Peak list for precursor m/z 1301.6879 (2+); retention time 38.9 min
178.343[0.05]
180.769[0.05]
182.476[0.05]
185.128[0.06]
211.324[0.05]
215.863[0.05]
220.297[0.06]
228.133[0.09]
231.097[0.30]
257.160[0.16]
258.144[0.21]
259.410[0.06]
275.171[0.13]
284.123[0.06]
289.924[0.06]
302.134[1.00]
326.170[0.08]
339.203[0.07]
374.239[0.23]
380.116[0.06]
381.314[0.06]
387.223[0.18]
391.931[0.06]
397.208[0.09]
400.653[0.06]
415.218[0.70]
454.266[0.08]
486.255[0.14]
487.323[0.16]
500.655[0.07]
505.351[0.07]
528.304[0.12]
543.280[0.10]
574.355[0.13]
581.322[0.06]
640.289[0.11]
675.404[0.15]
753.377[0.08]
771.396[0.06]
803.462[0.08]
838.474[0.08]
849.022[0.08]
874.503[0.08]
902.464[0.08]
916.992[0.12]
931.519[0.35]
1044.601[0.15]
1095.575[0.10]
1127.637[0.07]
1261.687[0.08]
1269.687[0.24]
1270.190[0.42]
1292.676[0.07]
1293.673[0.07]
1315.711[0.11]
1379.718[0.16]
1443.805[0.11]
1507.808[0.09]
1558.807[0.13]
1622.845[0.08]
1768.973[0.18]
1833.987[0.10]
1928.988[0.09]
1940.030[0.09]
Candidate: TEAIIAGNPLDKSTM(ox)IGAQTSLVQK (prob. 99%)
Chemical formula: C111H192N30O39S
Monoisotopic mass: 2601.3684 Da
Backbone bonds with an ion: 18 of 24
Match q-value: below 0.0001
Source protein: Aldehyde dehydrogenase (Fjoh_2967, A5FFM7)
Residues: 320-344
Taxon: Flavobacterium johnsoniae
Precursor neutral mass: 2601.361 Da
Peak labels: y(2)+ 275.171, y(3)+ 374.239, y(4)+ 487.323, y(5)+ 574.355, y(6)+ 675.404, y(7)+ 803.462, y(8)+ 874.503, y(9)+ 931.519, y(10)+ 1044.601, y(12)+ 1292.676, y(13)+ 1379.718, y(14)+ 1507.808, y(15)+ 1622.845, y(17)++ 916.992, b(2)+ 231.097, b(3)+ 302.134, b(4)+ 415.218, b(5)+ 528.304, b(11)+ 1095.575, y(2)-H2O+ 257.160, y(2)-NH3+ 258.144, y(11)-CH4SO+ 1127.637, y(17)-CH4SO+ 1768.973, y(19)-CH4SO+ 1940.030, b(3)-H2O+ 284.123, b(4)-H2O+ 397.208, b(8)-NH3+ 753.377, b(13)-NH3+ 1293.673, a(4)+ 387.223, precursor-CH4SO++ 1269.687, int(AI) 185.128, int(VQ) 228.133, int(PLD) 326.170, int(PLDK) 454.266, precursor-CH4SO++ isotope 1270.190

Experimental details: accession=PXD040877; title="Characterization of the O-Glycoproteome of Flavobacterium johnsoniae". The sample was prepared from Flavobacterium johnsoniae UW101. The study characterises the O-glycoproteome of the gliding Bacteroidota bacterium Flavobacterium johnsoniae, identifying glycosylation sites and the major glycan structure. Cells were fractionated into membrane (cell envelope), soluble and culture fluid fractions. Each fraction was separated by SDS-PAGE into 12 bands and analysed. Experimental condition: strain: UW101; extract: SDS-PAGE gel bands, trypsin digest. Proteolytic enzyme: trypsin. Mass spectrometer used: Orbitrap Fusion Lumos.